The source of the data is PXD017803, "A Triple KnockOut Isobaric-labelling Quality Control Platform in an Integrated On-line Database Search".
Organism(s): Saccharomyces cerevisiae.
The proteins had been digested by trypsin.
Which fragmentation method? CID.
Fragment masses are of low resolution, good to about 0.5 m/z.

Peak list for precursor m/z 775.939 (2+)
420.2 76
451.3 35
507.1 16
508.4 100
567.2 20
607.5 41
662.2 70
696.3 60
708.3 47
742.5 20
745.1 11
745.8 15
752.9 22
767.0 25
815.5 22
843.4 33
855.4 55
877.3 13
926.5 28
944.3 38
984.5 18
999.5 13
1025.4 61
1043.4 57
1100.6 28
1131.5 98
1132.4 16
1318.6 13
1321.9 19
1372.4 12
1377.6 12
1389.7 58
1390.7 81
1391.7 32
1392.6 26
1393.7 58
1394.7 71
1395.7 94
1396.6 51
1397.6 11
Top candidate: [iTRAQ8plex]-DFEFTVGK[iTRAQ8plex]
Confidence: firm, 99%
Lower-ranked matches: n/a
Mods: an iTRAQ 8-plex tag on the N-terminus and an iTRAQ 8-plex tag on K8
Elemental formula: C58[13C]14H111N15[15N]2O20
From protein: Fatty acid elongase 1 (ELO1, P39540)
Residues: 49-56
Residues the ladder does not order: none
Fragment annotation:
420.2 76 b1
451.3 35 y1
507.1 16 ?
508.4 100 y2
567.2 20 b2
607.5 41 y3
662.2 70 ?
696.3 60 b3
708.3 47 y4
742.5 20 ?
745.1 11 ?
745.8 15 ?
752.9 22 ?
767.0 25 precursor-H2O^2
815.5 22 ?
843.4 33 b4
855.4 55 y5
877.3 13 ?
926.5 28 b5-H2O
944.3 38 b5
984.5 18 y6
999.5 13 ?
1025.4 61 b6-H2O
1043.4 57 b6
1100.6 28 b7
1131.5 98 y7
1132.4 16 y7 M+1
1318.6 13 ?
1321.9 19 ?
1372.4 12 ?
1377.6 12 ?
1389.7 58 ?
1390.7 81 ?
1391.7 32 ?
1392.6 26 ?
1393.7 58 ?
1394.7 71 ?
1395.7 94 ?
1396.6 51 ?
1397.6 11 ?